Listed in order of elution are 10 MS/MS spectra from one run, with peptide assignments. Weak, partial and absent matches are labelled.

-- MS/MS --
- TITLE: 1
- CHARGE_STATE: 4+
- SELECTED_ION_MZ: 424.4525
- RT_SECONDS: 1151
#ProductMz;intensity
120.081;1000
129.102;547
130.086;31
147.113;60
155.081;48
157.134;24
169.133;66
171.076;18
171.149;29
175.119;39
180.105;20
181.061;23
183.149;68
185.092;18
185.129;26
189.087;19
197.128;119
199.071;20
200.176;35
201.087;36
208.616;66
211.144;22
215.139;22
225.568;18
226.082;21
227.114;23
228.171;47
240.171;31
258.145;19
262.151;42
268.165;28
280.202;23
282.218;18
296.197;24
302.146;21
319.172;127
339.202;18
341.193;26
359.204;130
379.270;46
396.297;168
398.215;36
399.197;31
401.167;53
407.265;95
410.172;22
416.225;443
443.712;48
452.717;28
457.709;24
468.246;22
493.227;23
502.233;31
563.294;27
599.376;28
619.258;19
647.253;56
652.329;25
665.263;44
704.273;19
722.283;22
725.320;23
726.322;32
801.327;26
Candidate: unassigned

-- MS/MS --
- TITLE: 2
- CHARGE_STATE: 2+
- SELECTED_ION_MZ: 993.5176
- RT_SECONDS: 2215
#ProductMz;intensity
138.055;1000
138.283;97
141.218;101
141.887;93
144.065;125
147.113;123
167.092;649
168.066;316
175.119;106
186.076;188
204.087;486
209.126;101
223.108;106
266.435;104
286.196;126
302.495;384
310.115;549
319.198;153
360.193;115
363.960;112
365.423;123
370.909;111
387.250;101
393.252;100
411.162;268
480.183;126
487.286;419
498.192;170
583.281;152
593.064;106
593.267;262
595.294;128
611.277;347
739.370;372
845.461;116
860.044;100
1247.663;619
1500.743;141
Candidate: [+57.0215]-HDTSLKPISVSYNPATAK 35%
Matched peaks: 147.113 y1 | 167.092 a1 | 310.115 b2 | 319.198 y3 | 411.162 b3 | 480.183 b4-H2O | 487.286 y5 | 498.192 b4 | 583.281 a5 | 593.267 b5-H2O | 611.277 b5 | 739.370 b6 | 1247.663 y12

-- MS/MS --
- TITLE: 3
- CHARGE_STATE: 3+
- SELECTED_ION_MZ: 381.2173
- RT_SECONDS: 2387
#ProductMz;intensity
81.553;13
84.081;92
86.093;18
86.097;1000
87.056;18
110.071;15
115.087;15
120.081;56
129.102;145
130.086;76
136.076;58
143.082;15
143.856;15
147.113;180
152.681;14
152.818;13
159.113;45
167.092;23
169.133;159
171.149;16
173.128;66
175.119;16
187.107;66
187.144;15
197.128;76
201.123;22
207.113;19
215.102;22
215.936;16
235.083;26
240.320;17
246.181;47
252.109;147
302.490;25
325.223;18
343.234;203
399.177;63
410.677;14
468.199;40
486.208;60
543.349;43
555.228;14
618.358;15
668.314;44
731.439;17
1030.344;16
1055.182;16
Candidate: [+57.0215]-GHFSISIPVK 55% or GH[+57.0215]FSISIPVK 20%
These differ only in where the modification sits.
Matched peaks (top candidate): 84.081 imm. K-NH3 | 86.097 imm. L/I | 87.056 a1 | 110.071 imm. H | 120.081 imm. F | 129.102 y1-H2O | 130.086 y1-NH3 | 147.113 y1 | 169.133 int. PV-CO | 173.128 int. SI-CO | 197.128 int. PV | 201.123 int. SI | 246.181 y2 | 252.109 b2 | 325.223 y3-H2O | 343.234 y3 | 399.177 b3 | 468.199 b4-H2O | 486.208 b4 | 543.349 y5 | 668.314 b6-H2O

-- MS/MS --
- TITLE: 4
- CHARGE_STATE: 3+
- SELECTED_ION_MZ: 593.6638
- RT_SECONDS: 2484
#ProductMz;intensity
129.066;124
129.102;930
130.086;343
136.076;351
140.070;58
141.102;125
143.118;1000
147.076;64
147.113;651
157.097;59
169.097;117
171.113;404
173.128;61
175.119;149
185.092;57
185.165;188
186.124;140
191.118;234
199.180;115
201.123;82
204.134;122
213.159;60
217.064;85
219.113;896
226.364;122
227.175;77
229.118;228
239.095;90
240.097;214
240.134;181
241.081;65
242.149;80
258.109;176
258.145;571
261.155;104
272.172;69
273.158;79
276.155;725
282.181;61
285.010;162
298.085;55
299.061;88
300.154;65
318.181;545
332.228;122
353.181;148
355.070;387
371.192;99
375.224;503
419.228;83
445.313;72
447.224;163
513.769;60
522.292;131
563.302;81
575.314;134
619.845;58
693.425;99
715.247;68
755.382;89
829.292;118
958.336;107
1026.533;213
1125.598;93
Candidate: GLEQLLVGGSHLKE[+57.0215]NK 65% or GLEQLLVGGSHLK[+57.0215]ENK 10%
These differ only in where the modification sits.
Matched peaks (top candidate): 129.102 y1-H2O | 130.086 y1-NH3 | 143.118 a2 | 147.113 y1 | 171.113 b2 | 261.155 y2 | 300.154 b3 | 353.181 int. LEQ-H2O | 371.192 int. LEQ | 447.224 y3 | 513.769 y9^2+ | 563.302 y10^2+ | 575.314 y4 | 619.845 y11^2+ | 1026.533 y9 | 1125.598 y10

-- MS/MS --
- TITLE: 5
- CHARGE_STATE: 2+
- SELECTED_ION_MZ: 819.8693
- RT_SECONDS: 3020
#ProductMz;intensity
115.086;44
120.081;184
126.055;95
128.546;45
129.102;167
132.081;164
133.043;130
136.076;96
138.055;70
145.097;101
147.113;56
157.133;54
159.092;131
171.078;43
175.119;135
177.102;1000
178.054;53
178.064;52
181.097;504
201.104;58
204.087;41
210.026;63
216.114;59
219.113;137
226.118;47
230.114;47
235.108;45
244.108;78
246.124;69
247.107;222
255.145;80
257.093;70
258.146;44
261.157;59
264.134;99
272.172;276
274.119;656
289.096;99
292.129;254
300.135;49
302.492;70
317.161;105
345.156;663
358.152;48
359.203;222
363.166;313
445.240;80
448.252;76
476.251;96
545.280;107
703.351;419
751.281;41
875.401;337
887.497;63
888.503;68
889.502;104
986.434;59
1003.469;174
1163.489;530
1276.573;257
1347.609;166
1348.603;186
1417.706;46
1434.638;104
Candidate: [+57.0215]-FSAIC[+57.0215]QGDGTWSPR 85%
Matched peaks: 120.081 imm. F | 133.043 imm. C(cam) | 159.092 imm. W | 175.119 y1 | 177.102 a1 | 255.145 y2-NH3 | 264.134 a2 | 272.172 y2 | 274.119 b2-H2O | 289.096 int. C[+57.0215]Q | 292.129 b2 | 345.156 b3-H2O | 359.203 y3 | 363.166 b3 | 448.252 a4 | 476.251 b4 | 545.280 y4 | 703.351 y6 | 875.401 y8 | 986.434 y9-NH3 | 1163.489 y10 | 1276.573 y11 | 1347.609 y12 | 1348.603 y12 M+1 | 1434.638 y13

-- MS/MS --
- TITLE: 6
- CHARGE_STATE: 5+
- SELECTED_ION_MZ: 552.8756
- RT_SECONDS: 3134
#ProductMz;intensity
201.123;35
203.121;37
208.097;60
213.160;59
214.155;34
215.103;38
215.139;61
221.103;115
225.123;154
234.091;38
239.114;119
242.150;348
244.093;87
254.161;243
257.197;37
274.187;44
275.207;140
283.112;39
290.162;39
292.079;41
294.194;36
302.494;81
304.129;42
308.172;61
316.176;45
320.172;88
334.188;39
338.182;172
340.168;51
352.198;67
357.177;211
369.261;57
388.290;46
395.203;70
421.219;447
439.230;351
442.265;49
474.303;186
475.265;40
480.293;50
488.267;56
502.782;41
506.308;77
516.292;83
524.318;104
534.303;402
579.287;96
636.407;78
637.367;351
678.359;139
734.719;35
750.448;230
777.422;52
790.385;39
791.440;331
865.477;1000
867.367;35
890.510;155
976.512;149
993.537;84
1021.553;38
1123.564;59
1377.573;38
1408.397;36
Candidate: LVRPEVD[-18.0106]VMC[+57.0215]TAFHDNEETFLKK 20% or LVRPE[-18.0106]VDVMC[+57.0215]TAFHDNEETFLKK 15%
These differ only in where the modification sits.
Matched peaks (top candidate): 213.160 b2 | 257.197 y2-H2O | 275.207 y2 | 369.261 b3 | 388.290 y3 | 636.407 y5 | 790.385 y13^2+ | 791.440 b7 | 890.510 b8 | 1021.553 b9 | 1123.564 y9

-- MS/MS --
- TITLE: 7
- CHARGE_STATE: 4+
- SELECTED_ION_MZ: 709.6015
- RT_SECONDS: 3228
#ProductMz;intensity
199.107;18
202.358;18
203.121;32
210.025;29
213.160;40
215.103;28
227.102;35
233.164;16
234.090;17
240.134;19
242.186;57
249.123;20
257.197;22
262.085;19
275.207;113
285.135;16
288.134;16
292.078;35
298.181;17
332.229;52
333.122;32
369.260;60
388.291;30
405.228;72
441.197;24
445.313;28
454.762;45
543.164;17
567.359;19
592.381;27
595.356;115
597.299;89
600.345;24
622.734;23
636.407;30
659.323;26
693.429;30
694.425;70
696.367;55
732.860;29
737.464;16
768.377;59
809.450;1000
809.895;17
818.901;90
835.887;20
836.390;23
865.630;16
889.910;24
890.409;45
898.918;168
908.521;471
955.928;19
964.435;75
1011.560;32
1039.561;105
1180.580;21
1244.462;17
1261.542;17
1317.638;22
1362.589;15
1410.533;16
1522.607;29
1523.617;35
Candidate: LVRPEVDVMC[+57.0215]TAFHDNEETFLK[+57.0215]K 45% or LVRPEVDVMC[+57.0215]TAFHDNEE[+57.0215]TFLKK 5% or LVRPEVDVMC[+57.0215]TAFHDNE[+57.0215]ETFLKK 5% or LVRPEVDVMC[+57.0215]TAFHD[+57.0215]NEETFLKK 5%
These differ only in where the modification sits.
Matched peaks (top candidate): 199.107 int. PE-CO | 213.160 b2 | 215.103 int. VD | 227.102 int. PE | 234.090 int. C[+57.0215]T-CO | 249.123 int. TF | 262.085 int. C[+57.0215]T | 285.135 int. FH | 292.078 int. MC[+57.0215] | 298.181 b5^2+ | 332.229 y2 | 333.122 int. C[+57.0215]TA | 369.260 b3 | 405.228 b7^2+ | 441.197 int. PEVD | 445.313 y3 | 454.762 b8^2+ | 567.359 a5 | 592.381 y4 | 595.356 b5 | 659.323 y10^2+ | 693.429 y5 | 694.425 b6 | 732.860 y11^2+ | 768.377 y12^2+ | 809.450 b7 | 809.895 y13-H2O^2+ | 818.901 y13^2+ | 889.910 y14-H2O^2+ | 890.409 y14-NH3^2+ | 898.918 y14^2+ | 908.521 b8 | 955.928 y15-NH3^2+ | 964.435 y15^2+ | 1011.560 a9 | 1039.561 b9 | 1180.580 y9 | 1317.638 y10

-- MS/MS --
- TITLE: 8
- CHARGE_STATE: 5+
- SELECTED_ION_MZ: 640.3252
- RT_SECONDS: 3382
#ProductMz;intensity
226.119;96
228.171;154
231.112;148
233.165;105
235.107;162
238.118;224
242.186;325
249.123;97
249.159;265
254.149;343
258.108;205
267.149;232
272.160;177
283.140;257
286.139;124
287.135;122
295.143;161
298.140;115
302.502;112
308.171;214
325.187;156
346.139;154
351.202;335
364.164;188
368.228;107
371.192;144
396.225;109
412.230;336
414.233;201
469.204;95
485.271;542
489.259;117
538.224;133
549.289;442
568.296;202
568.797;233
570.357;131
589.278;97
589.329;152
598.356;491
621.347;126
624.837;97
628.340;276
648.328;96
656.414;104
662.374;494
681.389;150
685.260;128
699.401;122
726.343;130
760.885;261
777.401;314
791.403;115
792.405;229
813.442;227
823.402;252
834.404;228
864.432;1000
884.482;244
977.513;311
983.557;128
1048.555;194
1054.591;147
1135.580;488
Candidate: KVADALTNAVAHVDDM[+15.9949]PNALSALSDLHAH[+57.0215]K 60% or KVADALTNAVAHVDDM[+15.9949]PNALSALSDLH[+57.0215]AHK 5%
These differ only in where the modification sits.
Matched peaks (top candidate): 228.171 b2 | 254.149 int. ALS-H2O | 258.108 int. ADA | 272.160 int. ALS | 283.140 int. PNA | 286.139 int. VAD | 287.135 int. TNA | 308.171 int. VAH | 371.192 int. ADAL | 396.225 b4-H2O | 412.230 y3 | 414.233 b4 | 485.271 b5 | 489.259 y8^2+ | 549.289 y4 | 568.296 y10^2+ | 568.797 y10^2+ M+1 | 570.357 a6 | 598.356 b6 | 624.837 y11^2+ | 662.374 y5 | 681.389 b7-H2O | 699.401 b7 | 760.885 b15^2+ | 777.401 y6 | 813.442 b8 | 834.404 b16^2+ | 864.432 y7 | 884.482 b9 | 977.513 y8 | 983.557 b10 | 1048.555 y9 | 1054.591 b11 | 1135.580 y10

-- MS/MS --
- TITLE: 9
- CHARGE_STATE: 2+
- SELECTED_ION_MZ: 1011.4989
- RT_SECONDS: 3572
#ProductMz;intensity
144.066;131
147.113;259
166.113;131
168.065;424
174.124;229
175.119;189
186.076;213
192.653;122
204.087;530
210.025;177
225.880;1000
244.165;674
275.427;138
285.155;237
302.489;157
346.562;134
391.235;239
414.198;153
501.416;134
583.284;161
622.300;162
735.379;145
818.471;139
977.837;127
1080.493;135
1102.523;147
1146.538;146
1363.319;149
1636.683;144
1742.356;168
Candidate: [+57.0215]-VQEAHLTEDQIFYFPK 70%
Matched peaks: 147.113 y1 | 244.165 y2 | 285.155 b2 | 391.235 y3 | 414.198 b3 | 622.300 b5 | 735.379 b6 | 1080.493 b9

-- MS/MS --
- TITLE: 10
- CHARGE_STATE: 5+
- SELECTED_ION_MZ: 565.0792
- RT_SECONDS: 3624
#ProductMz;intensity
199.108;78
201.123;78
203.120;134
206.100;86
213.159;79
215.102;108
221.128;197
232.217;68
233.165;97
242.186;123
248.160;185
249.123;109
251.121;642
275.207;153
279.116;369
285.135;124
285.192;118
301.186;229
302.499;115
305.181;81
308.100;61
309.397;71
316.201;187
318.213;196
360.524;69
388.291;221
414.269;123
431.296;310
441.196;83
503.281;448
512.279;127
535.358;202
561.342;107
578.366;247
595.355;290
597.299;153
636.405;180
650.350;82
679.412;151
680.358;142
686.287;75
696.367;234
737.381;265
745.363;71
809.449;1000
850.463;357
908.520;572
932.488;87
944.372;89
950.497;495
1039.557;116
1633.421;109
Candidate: LVRPEVDVMC[+57.0215]TAFHDNEETFLK[+43.0058]K 35%
Matched peaks: 213.159 b2 | 301.186 y2-NH3 | 318.213 y2 | 414.269 y3-NH3 | 431.296 y3 | 441.196 int. PEVD | 561.342 y4-NH3 | 578.366 y4 | 595.355 b5 | 679.412 y5 | 809.449 b7 | 908.520 b8 | 1039.557 b9

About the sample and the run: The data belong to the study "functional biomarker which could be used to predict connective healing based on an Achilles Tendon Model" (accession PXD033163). Sample: Homo sapiens. Sample details: material: Achilles tendon biopsy; clinical group: acute Achilles tendon rupture; method: C18 nanoLC, Q Exactive HF, data-dependent HCD. Peptides were generated by digestion with trypsin. Method used for fragmentation: HCD.